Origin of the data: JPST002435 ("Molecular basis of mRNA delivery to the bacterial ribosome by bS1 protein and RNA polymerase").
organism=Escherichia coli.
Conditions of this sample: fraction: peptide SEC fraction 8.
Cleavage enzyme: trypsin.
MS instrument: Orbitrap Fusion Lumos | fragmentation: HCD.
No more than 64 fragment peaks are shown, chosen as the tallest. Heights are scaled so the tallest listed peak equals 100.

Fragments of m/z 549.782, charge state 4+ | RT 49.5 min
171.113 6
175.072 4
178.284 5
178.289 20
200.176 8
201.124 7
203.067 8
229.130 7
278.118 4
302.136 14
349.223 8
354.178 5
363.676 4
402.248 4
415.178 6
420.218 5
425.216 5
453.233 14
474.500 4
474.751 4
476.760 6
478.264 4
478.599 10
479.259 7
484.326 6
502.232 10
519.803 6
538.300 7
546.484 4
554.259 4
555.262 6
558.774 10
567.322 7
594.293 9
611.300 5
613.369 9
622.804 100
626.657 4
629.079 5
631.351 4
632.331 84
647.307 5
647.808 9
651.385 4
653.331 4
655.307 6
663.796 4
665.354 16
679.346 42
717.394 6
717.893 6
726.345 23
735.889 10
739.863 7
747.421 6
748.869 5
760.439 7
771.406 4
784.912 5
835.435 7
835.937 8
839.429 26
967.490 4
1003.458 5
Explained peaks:
m/z 171.113: internal LG
m/z 175.072: a2
m/z 201.124: internal IS
m/z 203.067: b2
m/z 278.118: y2
m/z 302.136: b3
m/z 354.178: internal PQGA
m/z 415.178: y3
m/z 425.216: internal PQGAA
m/z 453.233: y13^3
m/z 474.500: y19^4
m/z 474.751: y19^4 isotope
m/z 502.232: y9^2
m/z 538.300: internal PQGAAI
m/z 558.774: y10^2
m/z 594.293: y11^2
m/z 622.804: y12^2
m/z 632.331: y19^3
m/z 655.307: b7
m/z 665.354: y20^3
m/z 679.346: y13^2
m/z 726.345: b8
m/z 735.889: y14^2
m/z 771.406: y15^2
m/z 835.435: y17^2
m/z 835.937: y17^2 isotope
m/z 839.429: b9
m/z 1003.458: y9
Putative peptide: SDVPQGAAILGAISGAHHVHQM
Certainty: very strong, 99%
Formula: C94H150N30O29S | Monoisotopic mass: 2195.0906 Da | Explained intensity: 67% | Bond coverage: 12 of 21 | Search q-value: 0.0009 | From protein: Fructose-bisphosphate aldolase class 2 (fbaA, P0AB72) | Protein positions: 76-97 | Specificity: one end was not made by the enzyme | Stretches of unproven order: S1-D2, P4-Q5, G6-A7, S14-V19, Q21-M22